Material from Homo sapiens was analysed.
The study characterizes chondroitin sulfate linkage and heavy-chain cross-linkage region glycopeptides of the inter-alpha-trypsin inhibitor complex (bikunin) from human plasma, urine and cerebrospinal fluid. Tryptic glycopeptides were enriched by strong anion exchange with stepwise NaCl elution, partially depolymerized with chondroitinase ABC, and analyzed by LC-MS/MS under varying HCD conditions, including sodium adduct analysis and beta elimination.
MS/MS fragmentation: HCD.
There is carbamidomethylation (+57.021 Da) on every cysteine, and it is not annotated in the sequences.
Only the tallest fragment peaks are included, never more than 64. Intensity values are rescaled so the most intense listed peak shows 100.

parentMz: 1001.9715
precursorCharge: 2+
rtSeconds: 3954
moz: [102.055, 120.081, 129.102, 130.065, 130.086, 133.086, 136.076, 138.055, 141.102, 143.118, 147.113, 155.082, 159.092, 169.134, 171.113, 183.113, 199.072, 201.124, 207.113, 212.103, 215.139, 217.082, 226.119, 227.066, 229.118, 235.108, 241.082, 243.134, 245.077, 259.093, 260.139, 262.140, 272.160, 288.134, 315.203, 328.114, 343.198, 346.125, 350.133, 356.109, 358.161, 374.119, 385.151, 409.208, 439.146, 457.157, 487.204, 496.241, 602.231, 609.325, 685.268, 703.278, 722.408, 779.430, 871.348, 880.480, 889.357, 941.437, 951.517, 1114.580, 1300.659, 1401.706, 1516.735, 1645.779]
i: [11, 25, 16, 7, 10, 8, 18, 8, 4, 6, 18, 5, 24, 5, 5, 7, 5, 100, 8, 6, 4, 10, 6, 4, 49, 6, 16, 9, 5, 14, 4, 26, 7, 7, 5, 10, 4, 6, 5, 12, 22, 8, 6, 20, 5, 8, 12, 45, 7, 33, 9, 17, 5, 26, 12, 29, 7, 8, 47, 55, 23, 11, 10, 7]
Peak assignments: 102.055 = immonium E, 120.081 = immonium F, 129.102 = y1-18, 130.086 = y1-17, 136.076 = immonium Y, 143.118 = int. GI-28, 147.113 = y1, 159.092 = immonium W, 171.113 = int. GI, 199.072 = int. DT-18, 201.124 = a2, 207.113 = int. YA-28, 215.139 = int. LE-28, 217.082 = int. DT, 227.066 = int. ED-18, 229.118 = b2, 235.108 = int. YA, 241.082 = int. EE-18, 243.134 = int. LE, 245.077 = int. ED, 259.093 = int. EE, 260.139 = int. TW-28, 262.140 = y2, 272.160 = int. TGI, 288.134 = int. TW, 328.114 = int. EDT-18, 343.198 = int. ATGI, 346.125 = int. EDT, 350.133 = int. SFD, 356.109 = int. EED-18, 358.161 = b3, 374.119 = int. EED, 409.208 = y3, 487.204 = b4, 496.241 = y4, 602.231 = b5, 609.325 = y5, 685.268 = b6-18, 703.278 = b6, 722.408 = y6, 779.430 = y7, 871.348 = b7-18, 880.480 = y8, 889.357 = b7, 951.517 = y9, 1114.580 = y10, 1300.659 = y11, 1401.706 = y12, 1516.735 = y13, 1645.779 = y14
Candidate: DLEEDTWYATGILSFDK
P(correct): 0.99
Chemical formula: C91H131N19O32 | Mass error: +3.8 ppm | Bonds covered: 15 of 16 | Protein's organism: Homo sapiens | Order not shown by the fragments: D1-L2